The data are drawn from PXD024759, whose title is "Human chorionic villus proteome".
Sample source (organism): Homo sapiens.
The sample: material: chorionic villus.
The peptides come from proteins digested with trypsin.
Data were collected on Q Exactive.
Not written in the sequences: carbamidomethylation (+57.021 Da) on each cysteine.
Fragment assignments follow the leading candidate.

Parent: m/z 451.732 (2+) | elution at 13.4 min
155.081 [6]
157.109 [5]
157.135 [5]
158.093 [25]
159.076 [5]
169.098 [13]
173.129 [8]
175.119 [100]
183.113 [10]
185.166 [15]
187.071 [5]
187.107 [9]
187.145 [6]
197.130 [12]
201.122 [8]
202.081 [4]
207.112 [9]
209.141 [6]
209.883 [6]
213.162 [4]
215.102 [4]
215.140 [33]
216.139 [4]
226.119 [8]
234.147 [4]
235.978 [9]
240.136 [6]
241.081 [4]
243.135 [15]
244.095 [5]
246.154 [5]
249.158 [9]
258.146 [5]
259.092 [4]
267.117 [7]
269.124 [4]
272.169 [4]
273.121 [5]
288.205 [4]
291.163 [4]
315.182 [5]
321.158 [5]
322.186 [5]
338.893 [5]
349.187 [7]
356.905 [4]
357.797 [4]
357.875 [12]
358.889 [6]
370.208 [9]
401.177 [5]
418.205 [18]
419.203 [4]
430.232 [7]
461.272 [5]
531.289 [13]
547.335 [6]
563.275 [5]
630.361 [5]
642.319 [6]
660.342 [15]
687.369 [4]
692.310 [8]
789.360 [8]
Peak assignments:
| m/z | ion |
|---|---|
| 175.119 | y1 +R |
| 418.205 | y4 +GGE |
| 531.289 | y5 +L |
| 660.342 | y6 +E |
| 243.135 | b2 +LE |
| 157.109 | y1-H2O |
| 158.093 | y1-NH3 |
| 401.177 | y4-NH3 |
| 642.319 | y6-H2O |
| 215.140 | a2 |
| 159.076 | internal GE-CO |
| 187.071 | internal GE |
| 241.081 | internal EE-H2O |
| 244.095 | internal GGE |
| 259.092 | internal EE |
First choice: LEELGGER
Confidence: 95%
Other contenders: -
Modifications: none
Theoretical neutral mass: 901.4505 Da
Matched intensity: 45%
Backbone bonds with an ion: 4 of 7
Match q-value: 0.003